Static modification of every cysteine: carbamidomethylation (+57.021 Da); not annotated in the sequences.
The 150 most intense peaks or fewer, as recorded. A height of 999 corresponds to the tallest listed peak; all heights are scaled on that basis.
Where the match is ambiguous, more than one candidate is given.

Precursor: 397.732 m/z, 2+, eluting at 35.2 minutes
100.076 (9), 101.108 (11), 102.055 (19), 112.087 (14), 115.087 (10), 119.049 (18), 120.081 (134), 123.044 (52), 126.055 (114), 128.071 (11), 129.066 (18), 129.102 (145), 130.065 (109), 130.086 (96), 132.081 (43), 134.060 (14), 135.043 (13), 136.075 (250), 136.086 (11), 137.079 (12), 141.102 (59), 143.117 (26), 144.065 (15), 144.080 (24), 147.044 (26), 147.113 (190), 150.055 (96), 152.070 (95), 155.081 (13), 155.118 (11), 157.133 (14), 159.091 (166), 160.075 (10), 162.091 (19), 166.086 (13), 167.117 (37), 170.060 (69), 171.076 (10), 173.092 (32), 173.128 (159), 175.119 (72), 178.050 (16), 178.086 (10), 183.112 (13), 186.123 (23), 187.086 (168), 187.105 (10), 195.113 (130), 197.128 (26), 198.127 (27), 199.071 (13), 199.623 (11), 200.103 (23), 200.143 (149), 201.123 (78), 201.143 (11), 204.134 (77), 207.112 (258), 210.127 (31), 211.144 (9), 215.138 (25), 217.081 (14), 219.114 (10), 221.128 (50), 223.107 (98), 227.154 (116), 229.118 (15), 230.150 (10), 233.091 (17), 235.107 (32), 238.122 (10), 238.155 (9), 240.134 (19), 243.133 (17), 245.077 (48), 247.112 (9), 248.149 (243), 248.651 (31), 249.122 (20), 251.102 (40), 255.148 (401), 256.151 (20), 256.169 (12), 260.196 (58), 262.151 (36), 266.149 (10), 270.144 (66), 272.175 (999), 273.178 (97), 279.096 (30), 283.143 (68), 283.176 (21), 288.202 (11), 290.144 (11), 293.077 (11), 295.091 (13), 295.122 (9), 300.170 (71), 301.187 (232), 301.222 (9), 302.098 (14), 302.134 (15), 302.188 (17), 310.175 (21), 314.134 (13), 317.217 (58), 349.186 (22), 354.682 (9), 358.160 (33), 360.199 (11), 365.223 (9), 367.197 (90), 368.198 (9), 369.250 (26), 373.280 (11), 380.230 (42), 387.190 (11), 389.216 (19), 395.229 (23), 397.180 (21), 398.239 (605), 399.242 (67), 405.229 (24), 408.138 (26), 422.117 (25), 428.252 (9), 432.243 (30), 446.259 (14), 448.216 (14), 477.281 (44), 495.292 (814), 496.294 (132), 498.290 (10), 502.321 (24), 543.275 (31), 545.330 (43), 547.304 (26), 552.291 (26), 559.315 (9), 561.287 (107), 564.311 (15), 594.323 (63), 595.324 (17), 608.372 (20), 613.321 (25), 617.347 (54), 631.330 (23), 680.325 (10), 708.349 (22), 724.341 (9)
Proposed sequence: WIPPPGK
Conf.: high, 98%
Elemental formula: C40H59N9O8
Monoisotopic mass: 793.4487 Da
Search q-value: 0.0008
Observed mass: 793.449 Da
Order not fixed by the main ion series: none
Labelled peaks:
m/z 147.11: y1
m/z 204.13: y2
m/z 301.19: y3
m/z 199.62: y4 2+
m/z 495.29: y5
m/z 248.15: y5 2+
m/z 608.37: y6
m/z 300.17: b2
m/z 129.10: y1-H2O
m/z 130.09: y1-NH3
m/z 186.12: y2-H2O
m/z 187.11: y2-NH3
m/z 283.18: y3-H2O
m/z 380.23: y4-H2O
m/z 272.18: a2
m/z 389.22: precursor-NH3 2+
m/z 349.19: internal PPPG
m/z 101.11: immonium K
m/z 159.09: immonium W
m/z 248.65: y5 2+ isotope
m/z 273.18: a2 isotope
m/z 496.29: y5 isotope

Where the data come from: The material is from Marchantia polymorpha. Protein digestion was performed with trypsin. Run on Q Exactive Plus, fragmented with HCD.